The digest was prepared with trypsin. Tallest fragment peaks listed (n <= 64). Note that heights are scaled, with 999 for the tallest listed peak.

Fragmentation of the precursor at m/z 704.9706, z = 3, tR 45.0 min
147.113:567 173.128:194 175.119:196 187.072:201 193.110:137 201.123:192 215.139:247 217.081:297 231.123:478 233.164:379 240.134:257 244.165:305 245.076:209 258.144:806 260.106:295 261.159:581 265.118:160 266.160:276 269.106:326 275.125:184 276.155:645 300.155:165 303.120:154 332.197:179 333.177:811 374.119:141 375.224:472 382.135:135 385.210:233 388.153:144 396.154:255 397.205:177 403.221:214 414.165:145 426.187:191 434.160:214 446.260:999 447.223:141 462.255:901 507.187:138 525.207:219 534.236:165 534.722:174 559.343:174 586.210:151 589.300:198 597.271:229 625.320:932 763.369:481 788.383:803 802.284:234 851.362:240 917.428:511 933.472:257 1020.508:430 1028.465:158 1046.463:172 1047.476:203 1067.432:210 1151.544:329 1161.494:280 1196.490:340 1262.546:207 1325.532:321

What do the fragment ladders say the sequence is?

The precursor, m/z 704.9706 with charge state 3+, has neutral mass 2111.890 Da.

y series (read from the C-terminus; start 19.018, water plus a proton):
y1 147.113: +128.095 = K
y2 276.155: +129.042 = E
y3 375.224: +99.069 = V
y4 462.255: +87.031 = S
y5 625.320: +163.065 = Y
y6 788.383: +163.063 = Y
y7 917.428: +129.045 = E
y8 1046.463: +129.035 = E
y9 1161.494: +115.031 = D
y10 1262.546: +101.052 = T
From the last y ion to the whole peptide (MH+): 850.35 = residues not identified by this step

b ladder as read from the N-terminus, with a proton (1.007) as the base:
b2 266.160: +265.153 = possibly H + K
b3 403.221: +137.061 = H
b(n) 851.362: +448.141 = residues not identified by this step
b(n) 1067.432: +216.070 = possibly D + T, or E + S
b(n) 1196.490: +129.058 = E
b(n) 1325.532: +129.042 = E

Sequence with mass gaps: {265.153}H{448.141}TDEEYYSVEK.

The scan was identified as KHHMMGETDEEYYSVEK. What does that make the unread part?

The gap of 265.153 is KH, calculated 265.154.
The gap of 448.141 is MMGE, calculated 448.145.
The peptide's calculated mass is 2111.893 Da.

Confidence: confident, 99%
Interpreted peaks:
- 625.320: y5
- 462.255: y4
- 258.144: y2-H2O
- 788.383: y6
- 276.155: y2
- 147.113: y1
- 917.428: y7
- 375.224: y3
- 1196.490: b10
- 269.106: int(HM)
- 1325.532: b11
- 217.081: int(TD)
- 1161.494: y9
- 266.160: b2
- 396.154: int(YYS-H2O)
- 851.362: b7
- 385.210: b3-H2O
- 403.221: b3
- 1067.432: b9
- 245.076: int(DE)
- 1262.546: y10
- 187.072: int(GE)
- 426.187: b7++
- 275.125: int(HH)
- 1046.463: y8
- 1028.465: y8-H2O
- 414.165: int(YYS)
- 374.119: int(DEE)
- 193.110: b3-H2O++